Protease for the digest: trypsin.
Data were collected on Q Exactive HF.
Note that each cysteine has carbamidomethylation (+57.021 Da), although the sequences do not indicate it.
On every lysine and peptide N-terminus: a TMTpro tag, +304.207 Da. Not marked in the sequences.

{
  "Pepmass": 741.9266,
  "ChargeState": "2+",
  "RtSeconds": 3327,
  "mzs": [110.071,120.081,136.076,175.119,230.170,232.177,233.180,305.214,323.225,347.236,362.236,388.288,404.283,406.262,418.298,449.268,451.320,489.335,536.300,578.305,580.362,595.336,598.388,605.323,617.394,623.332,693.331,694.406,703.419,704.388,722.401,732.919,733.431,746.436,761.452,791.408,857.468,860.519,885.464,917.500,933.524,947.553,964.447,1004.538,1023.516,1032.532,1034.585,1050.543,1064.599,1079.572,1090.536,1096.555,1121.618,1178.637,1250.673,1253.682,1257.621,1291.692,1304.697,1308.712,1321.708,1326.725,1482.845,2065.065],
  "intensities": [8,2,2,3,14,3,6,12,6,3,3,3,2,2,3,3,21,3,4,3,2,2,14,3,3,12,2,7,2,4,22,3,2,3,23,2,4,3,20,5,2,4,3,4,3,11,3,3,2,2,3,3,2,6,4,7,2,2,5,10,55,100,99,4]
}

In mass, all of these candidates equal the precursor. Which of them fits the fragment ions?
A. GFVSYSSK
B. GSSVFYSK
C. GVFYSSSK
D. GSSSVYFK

D, i.e. GSSSVYFK. Totals of matched b and y ions: 4 for A, 8 for B, 4 for C and 14 for D.

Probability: 0.99
Fragment matches: 120.081 -> Imm-F, 136.076 -> Imm-Y, 305.214 -> cleaved tag, 362.236 -> b1, 449.268 -> b2, 451.320 -> y1, 536.300 -> b3, 595.336 -> a4, 598.388 -> y2, 605.323 -> b4-18, 623.332 -> b4, 694.406 -> a5, 704.388 -> b5-18, 722.401 -> b5, 732.919 -> prec-18^2+, 761.452 -> y3, 857.468 -> a6, 860.519 -> y4, 885.464 -> b6, 947.553 -> y5, 1004.538 -> a7, 1032.532 -> b7, 1034.585 -> y6, 1121.618 -> y7, 1482.845 -> prec